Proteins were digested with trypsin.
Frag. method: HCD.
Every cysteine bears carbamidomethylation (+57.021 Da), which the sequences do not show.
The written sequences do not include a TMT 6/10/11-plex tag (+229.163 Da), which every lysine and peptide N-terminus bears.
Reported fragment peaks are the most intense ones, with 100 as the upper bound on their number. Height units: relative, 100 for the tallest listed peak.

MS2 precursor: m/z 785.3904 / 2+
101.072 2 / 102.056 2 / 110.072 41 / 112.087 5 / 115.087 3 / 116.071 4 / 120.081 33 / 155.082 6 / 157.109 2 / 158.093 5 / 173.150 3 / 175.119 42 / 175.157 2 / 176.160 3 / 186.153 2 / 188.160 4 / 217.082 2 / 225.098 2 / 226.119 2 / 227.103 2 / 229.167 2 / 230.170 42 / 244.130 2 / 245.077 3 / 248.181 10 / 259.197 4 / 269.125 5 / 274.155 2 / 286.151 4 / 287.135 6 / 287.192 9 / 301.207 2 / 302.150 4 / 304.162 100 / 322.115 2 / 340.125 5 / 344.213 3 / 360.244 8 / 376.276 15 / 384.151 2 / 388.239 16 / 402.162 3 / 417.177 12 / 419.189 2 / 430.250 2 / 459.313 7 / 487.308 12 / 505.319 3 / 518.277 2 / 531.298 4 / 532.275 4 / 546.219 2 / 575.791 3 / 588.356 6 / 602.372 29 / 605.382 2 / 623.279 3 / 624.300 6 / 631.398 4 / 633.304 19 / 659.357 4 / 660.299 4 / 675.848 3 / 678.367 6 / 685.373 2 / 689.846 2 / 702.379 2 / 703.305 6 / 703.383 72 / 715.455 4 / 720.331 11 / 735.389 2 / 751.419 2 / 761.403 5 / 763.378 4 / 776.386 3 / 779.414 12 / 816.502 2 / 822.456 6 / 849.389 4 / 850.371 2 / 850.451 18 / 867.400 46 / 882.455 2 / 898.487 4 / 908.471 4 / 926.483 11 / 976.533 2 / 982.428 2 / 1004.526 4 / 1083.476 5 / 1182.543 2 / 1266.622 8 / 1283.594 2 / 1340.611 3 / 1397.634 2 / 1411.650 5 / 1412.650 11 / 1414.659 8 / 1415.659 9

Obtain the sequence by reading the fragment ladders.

In neutral form, the 2+ precursor at m/z 785.3904 has a mass of 1568.766 Da.

Take water plus a proton (19.018) as the start and read the y series from the C-terminus:
y1 175.119: +156.101 = R
y2 304.162: +129.043 = E
y3 419.189: +115.027 = D
y5 623.279: +204.090 = a gap (could be F + G, in either order)
y6 720.331: +97.052 = P
y7 867.400: +147.069 = F
y8 982.428: +115.028 = D
y9 1083.476: +101.048 = T
y10 1182.543: +99.067 = V
y11 1283.594: +101.051 = T
Whole peptide (MH+) minus the last y ion: 286.18 = G with the terminal +229.16

Starting from a proton (1.007), the b series reads from the N-terminus:
b1 287.192: +286.185 = G with the terminal +229.16
b2 388.239: +101.047 = T
b3 487.308: +99.069 = V
b4 588.356: +101.048 = T
b5 703.383: +115.027 = D
b6 850.451: +147.068 = F
b8 1004.526: +154.075 = a gap (could be G + P, in either order)
b10 1266.622: +262.096 = a gap (could be D + F, or M + M, in either order)
Taking water and the last b ion from MH+ leaves 285.14 = a gap (could be E + R, or V + W, in either order)

Across the two ladders, b 1004.526 to the complement of y 623.279: 57.02 = G
Across the two ladders, b 1004.526 to the complement of y 419.189: 147.07 = F

GTVTDFPGFDER, calculated mass 1568.767 Da, is the peptide that was matched.

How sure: secure, 99%
Identified fragments:
y1+ 175.119
y2+ 304.162
y3+ 419.189
y5+ 623.279
y6+ 720.331
y7+ 867.400
y8+ 982.428
y9+ 1083.476
y10+ 1182.543
y11+ 1283.594
b1+ 287.192
b2+ 388.239
b3+ 487.308
b4+ 588.356
b5+ 703.383
b6+ 850.451
b8+ 1004.526
b10+ 1266.622
y1-H2O+ 157.109
y1-NH3+ 158.093
y2-H2O+ 286.151
y2-NH3+ 287.135
y3-NH3+ 402.162
y6-NH3+ 703.305
y7-H2O+ 849.389
y7-NH3+ 850.371
b5-H2O+ 685.373
a1+ 259.197
a2+ 360.244
a3+ 459.313
a6+ 822.456
a8+ 976.533
p-H2O++ 776.386
internal PG 155.082
internal TD 217.082
internal DE 245.077
internal FPG 302.150
internal DFPG 417.177
internal PGFDE 546.219
immonium E 102.056
immonium R-NH3 112.087
immonium F 120.081
whole tag 230.170